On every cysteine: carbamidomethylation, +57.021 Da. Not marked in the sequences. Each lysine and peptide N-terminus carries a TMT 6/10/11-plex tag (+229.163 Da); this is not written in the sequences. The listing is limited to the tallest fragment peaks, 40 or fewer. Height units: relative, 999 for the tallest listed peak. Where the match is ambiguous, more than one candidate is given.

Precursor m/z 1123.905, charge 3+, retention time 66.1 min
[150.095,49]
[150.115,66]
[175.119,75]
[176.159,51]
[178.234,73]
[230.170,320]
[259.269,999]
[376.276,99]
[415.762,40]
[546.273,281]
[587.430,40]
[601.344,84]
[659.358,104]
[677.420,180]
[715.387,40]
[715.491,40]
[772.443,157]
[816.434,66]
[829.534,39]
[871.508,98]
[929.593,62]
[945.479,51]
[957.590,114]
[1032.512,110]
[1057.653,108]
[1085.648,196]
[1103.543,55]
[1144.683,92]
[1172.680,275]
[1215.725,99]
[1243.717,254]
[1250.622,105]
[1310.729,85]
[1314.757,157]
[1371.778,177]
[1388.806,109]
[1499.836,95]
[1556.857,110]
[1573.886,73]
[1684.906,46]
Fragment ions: 230.170 -> cleaved tag, 1172.680 -> b6+, 1243.717 -> b7+, 1085.648 -> b5+, 1371.778 -> b9+, 1314.757 -> b8+, 957.590 -> b4+, 1032.512 -> y9+, 1556.857 -> b11+, 1057.653 -> a5+, 1250.622 -> y11+, 1215.725 -> a7+, 1499.836 -> b10+, 1144.683 -> a6+, 601.344 -> y5+, 175.119 -> y1+, 816.434 -> y7+, 929.593 -> a4+, 1103.543 -> y10+, 945.479 -> y8+, 1684.906 -> b12+, 587.430 -> b1+, 715.387 -> y6+, 715.491 -> b2+, 829.534 -> b3+
Best match: KQNQQSAAGQGQFGTEFASETNAQQVR at M+1
Assignment confidence: good
Modified residues: only the fixed ones | Theoretical neutral mass: 3367.6911 Da | Share of listed intensity explained: 53% | Cleavages seen: 20 of 26 | Neutral mass: 3368.693 Da (M+1 peak)

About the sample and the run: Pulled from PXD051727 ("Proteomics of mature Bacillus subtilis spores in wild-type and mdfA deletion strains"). Sample organism: Bacillus subtilis PY79. Experimental condition: strain: PY79; material: mature spores; extract: high pH reversed-phase peptide fraction; fraction: 4. The digestion used trypsin. Measurements were performed with Orbitrap Fusion as the instrument.